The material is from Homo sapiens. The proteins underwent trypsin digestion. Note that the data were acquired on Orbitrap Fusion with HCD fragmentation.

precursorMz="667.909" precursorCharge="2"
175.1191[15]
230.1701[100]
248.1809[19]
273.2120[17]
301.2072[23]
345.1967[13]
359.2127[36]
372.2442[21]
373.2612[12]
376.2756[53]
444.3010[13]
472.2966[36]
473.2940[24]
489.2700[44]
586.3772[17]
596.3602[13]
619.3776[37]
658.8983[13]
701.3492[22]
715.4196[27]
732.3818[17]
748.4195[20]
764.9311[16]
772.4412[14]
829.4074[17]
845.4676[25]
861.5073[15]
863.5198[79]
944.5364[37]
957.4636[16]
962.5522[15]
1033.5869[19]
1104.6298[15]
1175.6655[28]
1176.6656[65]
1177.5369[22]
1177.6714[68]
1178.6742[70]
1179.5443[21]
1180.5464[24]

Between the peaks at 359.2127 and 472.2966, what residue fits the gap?
The distance between the peaks is 113.0839, which fits the residue mass of leucine or isoleucine (L/I), 113.0841.

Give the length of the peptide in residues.
The peptide has 8 residues.

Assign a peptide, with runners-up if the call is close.
1) (tmt)-EIPGIGYK(tmt) | 95%

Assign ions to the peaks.
y1 at 376.2756, y3 at 596.3602, y6 at 863.5198, b1 at 359.2127, b2 at 472.2966, a2 at 444.3010, parent-H2O(2+) at 658.8983, whole tag at 230.1701
Likely co-fragmented peptide: (tmt)-MQPDQQVVINC(cam)AIVR/3 at m/z 667.36, with y1 at 175.1191, b2 at 489.2700, b4 at 701.3492, y6 at 732.3818, b5 at 829.4074, y7 at 845.4676, y8 at 944.5364, b6 at 957.4636